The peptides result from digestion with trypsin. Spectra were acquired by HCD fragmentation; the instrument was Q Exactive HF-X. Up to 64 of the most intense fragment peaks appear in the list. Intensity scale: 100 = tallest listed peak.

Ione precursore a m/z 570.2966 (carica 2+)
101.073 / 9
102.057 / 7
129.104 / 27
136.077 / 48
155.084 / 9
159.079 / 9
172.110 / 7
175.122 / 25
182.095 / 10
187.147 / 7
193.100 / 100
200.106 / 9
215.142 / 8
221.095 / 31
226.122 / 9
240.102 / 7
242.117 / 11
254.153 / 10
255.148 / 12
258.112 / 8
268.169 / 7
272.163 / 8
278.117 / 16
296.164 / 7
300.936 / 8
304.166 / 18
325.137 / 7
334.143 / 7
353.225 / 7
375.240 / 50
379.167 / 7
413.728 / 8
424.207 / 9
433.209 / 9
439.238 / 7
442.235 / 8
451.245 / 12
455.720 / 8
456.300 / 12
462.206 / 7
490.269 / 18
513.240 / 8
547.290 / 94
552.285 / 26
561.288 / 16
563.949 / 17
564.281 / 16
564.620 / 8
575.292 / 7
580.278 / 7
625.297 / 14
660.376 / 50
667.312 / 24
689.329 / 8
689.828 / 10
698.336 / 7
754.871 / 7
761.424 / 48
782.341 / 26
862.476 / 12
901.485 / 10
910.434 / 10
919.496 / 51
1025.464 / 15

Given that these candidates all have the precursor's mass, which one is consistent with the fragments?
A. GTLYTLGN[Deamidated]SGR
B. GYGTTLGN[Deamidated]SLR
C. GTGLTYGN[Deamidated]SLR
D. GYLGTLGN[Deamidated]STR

Answer: B (GYGTTLGN[Deamidated]SLR).

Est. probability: 0.99
Fragment matches:
136.077  imm(Y)
159.079  internal GT
175.122  y1
187.147  internal TL-CO
193.100  a2
215.142  internal TL
221.095  b2
254.153  internal TLG-H2O
272.163  internal TLG
278.117  b3
375.240  y3
379.167  b4
451.245  y9-H2O²⁺
462.206  b5-H2O
490.269  y4
547.290  y5
561.288  precursor-H2O²⁺
575.292  b6-H2O
660.376  y6
761.424  y7
862.476  y8
901.485  y9-H2O
919.496  y9